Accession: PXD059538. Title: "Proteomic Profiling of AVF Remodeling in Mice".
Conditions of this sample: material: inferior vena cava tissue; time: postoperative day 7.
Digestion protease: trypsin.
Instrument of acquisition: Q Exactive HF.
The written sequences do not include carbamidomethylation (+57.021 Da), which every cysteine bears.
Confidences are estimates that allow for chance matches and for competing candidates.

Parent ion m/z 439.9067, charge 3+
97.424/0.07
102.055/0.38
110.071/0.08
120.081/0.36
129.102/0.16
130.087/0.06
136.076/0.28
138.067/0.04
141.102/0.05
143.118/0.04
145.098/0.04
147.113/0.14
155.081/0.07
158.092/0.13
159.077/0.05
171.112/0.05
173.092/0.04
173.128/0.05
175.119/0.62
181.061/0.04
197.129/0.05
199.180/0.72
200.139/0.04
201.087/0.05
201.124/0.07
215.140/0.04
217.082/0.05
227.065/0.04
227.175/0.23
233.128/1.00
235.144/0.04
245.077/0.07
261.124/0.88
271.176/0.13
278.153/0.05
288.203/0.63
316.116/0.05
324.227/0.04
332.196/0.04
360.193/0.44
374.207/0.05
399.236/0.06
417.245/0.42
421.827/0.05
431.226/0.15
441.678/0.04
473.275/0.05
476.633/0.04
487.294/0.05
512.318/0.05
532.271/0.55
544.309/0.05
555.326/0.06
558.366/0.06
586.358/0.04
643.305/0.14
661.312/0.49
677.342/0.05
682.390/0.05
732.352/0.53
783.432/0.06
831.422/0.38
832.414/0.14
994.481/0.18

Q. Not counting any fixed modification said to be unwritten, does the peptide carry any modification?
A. No, there is none to report.

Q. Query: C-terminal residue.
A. Arginine, written R.

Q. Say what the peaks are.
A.
175.119 y1 +R
288.203 y2 +L
417.245 y3 +E
532.271 y4 +D
661.312 y5 +E
732.352 y6 +A
831.422 y7 +V
994.481 y8 +Y
227.175 b2 +LL
324.227 b3 +P
487.294 b4 +Y
586.358 b5 +V
158.092 y1-NH3
271.176 y2-NH3
399.236 y3-H2O
643.305 y5-H2O
199.180 a2
558.366 a5
143.118 int. VA-CO
171.112 int. VA
173.092 int. AE-CO
201.087 int. AE
217.082 int. ED-CO
227.065 int. ED-H2O
233.128 int. PY-CO
245.077 int. ED
261.124 int. PY
316.116 int. AED
360.193 int. PYV
374.207 int. LPY
431.226 int. PYVA
473.275 int. LPYV
102.055 immonium E
136.076 immonium Y

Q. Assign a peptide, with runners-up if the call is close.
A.
  LLPYVAEDELR, probability 0.99

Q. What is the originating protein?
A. Platelet glycoprotein Ib beta chain (Gp1bb, P56400), residues 128 to 138.

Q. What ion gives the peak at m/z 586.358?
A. The signal at m/z 586.358 corresponds to b5, namely the first 5 residues (LLPYV), charge 1+.

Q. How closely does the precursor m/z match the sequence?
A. The calculated m/z comes out at 439.9065, for an error of +0.5 ppm.